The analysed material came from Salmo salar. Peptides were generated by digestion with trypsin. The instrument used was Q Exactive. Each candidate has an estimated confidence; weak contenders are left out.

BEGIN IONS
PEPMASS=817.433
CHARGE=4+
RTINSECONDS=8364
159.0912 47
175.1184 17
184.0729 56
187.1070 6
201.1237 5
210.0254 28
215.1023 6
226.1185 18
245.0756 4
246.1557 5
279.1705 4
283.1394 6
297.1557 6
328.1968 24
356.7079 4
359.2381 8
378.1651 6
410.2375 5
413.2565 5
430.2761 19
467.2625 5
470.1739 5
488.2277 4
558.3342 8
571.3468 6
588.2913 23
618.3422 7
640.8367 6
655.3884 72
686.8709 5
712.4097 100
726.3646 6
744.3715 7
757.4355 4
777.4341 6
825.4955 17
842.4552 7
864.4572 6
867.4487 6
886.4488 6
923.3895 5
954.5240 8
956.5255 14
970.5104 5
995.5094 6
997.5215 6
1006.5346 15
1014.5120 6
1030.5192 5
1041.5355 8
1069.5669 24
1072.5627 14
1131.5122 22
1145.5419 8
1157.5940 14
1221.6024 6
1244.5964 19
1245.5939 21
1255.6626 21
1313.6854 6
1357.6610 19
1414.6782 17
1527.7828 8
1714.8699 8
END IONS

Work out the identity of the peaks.
175.1184: y1 | 246.1557: y2 | 359.2381: y3 | 430.2761: y4 | 558.3342: y5 | 655.3884: y6 | 328.1968: y6++ | 712.4097: y7 | 356.7079: y7++ | 825.4955: y8 | 413.2565: y8++ | 954.5240: y9 | 1069.5669: y10 | 1255.6626: y12 | 777.4341: y15++ | 618.3422: y17+++ | 215.1023: b2 | 1131.5122: b10 | 1244.5964: b11 | 1357.6610: b12 | 1414.6782: b13 | 1527.7828: b14 | 1006.5346: b18++ | 1221.6024: b22++ | 997.5215: b18-H2O++ | 1041.5355: b19-NH3++ | 187.1070: a2 | 201.1237: int(IS) | 226.1185: int(PQ) | 245.0756: int(DE) | 283.1394: int(GPQ) | 297.1557: int(PQA) | 410.2375: int(PQAL) | 159.0912: Imm-W | 1245.5939: b11 isotope

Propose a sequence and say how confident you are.
- VDWTDAERSAILGLWGKISVDEIGPQALAR (99%)

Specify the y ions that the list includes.
y1, y2, y3, y4, y5, y6, y7, y8, y9, y10, y12, y15 and y17.

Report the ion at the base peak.
It is y7 at m/z 712.4097: the last 7 residues (GPQALAR), charge 1+.

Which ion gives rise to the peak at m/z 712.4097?
m/z 712.4097 is y7: the last 7 residues (GPQALAR), charge 1+.